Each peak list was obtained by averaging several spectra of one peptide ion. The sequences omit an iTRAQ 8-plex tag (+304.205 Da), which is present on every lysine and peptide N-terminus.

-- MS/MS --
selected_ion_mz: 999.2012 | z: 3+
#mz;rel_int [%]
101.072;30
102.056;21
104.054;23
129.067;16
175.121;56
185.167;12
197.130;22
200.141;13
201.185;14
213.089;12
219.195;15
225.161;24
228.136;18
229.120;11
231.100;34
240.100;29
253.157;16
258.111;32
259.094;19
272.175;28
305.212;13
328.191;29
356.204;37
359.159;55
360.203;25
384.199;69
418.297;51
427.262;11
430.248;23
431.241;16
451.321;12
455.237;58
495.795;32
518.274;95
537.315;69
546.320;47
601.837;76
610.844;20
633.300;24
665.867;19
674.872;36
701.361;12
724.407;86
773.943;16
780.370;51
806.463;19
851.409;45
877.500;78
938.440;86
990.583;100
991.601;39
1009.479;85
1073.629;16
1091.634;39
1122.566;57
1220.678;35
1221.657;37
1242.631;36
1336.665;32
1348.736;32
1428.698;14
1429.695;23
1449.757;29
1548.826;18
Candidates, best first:
#1 IVDSSALTEQVVIDVLASAFDSAGQR, high, 99%
Modifications: only the fixed ones | Formula: C123[13C]7H215N34[15N]O45 | Bond coverage: 20 of 25
What each peak is:
* 101.072 = immonium Q
* 102.056 = immonium E
* 129.067 = int(AG)
* 175.121 = y1
* 200.141 = int(QV-CO)
* 213.089 = int(TE-H2O)
* 228.136 = int(QV)
* 229.120 = int(ID)
* 231.100 = int(TE)
* 240.100 = int(EQ-H2O)
* 258.111 = int(EQ)
* 305.212 = tag ion
* 328.191 = int(VID)
* 359.159 = int(TEQ)
* 360.203 = y3
* 418.297 = b1
* 427.262 = int(VVID)
* 431.241 = y4
* 518.274 = y5
* 633.300 = y6
* 780.370 = y7
* 806.463 = b5
* 851.409 = y8
* 877.500 = b6
* 938.440 = y9
* 990.583 = b7
* 991.601 = b7 M+1
* 1009.479 = y10
* 1073.629 = b8-H2O
* 1091.634 = b8
* 1122.566 = y11
* 1220.678 = b9
* 1336.665 = y13
* 1348.736 = b10
* 1449.757 = y14
* 1548.826 = y15

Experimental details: In terms of species, the sample is from Escherichia coli. The experiment used HCD for fragmentation.